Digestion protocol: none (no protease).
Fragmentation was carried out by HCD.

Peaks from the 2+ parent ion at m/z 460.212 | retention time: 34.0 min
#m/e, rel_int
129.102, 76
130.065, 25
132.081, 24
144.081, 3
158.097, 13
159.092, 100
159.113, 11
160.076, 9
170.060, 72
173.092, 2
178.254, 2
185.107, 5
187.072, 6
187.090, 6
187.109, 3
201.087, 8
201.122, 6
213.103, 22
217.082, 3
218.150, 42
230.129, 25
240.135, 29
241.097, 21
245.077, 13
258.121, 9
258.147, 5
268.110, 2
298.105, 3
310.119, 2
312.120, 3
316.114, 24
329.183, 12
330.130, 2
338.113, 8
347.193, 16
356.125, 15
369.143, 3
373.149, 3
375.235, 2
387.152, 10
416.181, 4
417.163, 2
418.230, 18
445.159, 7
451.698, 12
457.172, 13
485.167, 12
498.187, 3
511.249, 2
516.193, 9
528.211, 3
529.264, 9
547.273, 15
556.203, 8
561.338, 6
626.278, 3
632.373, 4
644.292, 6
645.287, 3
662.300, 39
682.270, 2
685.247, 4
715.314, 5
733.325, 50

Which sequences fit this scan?
WADEAEKA, very high

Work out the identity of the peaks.
m/z 159.09: imm W
m/z 218.15: y2
m/z 662.30: y6
m/z 240.14: internal EK-H2O
m/z 230.13: a2
m/z 316.11: internal ADE
m/z 418.23: y4
m/z 347.19: y3
m/z 547.27: y5
m/z 245.08: internal DE
m/z 329.18: y3-H2O
m/z 451.70: precursor-NH3²⁺
m/z 387.15: internal ADEA
m/z 258.12: b2
m/z 529.26: y5-H2O
m/z 201.09: internal EA
m/z 445.16: internal DEAE
m/z 644.29: y6-H2O
m/z 201.12: y2-NH3
m/z 187.07: internal AD
m/z 258.15: internal EK
m/z 298.11: internal ADE-H2O
m/z 373.15: b3
m/z 312.12: internal EAE-H2O
m/z 217.08: internal DE-CO
m/z 330.13: internal EAE
m/z 173.09: internal EA-CO

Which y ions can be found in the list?
y2, y3, y4, y5 and y6.

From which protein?
P-selectin glycoprotein ligand 1 (SELPLG, Q14242), residues 24 to 31.

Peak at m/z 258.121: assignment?
The m/z 258.121 peak is b2, meaning the first 2 residues (WA), charge 1+.